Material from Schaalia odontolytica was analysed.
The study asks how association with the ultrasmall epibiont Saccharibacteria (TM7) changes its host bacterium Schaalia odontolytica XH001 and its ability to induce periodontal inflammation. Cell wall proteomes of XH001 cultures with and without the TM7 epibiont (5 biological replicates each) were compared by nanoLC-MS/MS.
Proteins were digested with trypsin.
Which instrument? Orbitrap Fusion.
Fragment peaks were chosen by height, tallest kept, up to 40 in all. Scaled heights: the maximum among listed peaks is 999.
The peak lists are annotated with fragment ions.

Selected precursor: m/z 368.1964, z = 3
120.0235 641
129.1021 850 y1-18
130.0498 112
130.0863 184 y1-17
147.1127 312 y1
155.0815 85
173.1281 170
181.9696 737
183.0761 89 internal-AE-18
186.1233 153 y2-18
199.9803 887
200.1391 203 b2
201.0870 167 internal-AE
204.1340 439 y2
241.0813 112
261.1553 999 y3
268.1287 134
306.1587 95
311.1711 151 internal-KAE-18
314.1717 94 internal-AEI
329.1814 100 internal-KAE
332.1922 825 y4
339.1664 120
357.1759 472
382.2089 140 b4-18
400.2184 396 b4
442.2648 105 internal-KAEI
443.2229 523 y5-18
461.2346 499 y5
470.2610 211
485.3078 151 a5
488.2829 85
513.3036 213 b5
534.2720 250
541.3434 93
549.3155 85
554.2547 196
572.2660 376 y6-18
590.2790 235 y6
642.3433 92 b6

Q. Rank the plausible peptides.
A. AKAEIEEAGGK
Confidence in the match: 0.98

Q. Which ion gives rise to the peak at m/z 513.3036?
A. It is b5 at m/z 513.3036: the first 5 residues (AKAEI), charge 1+.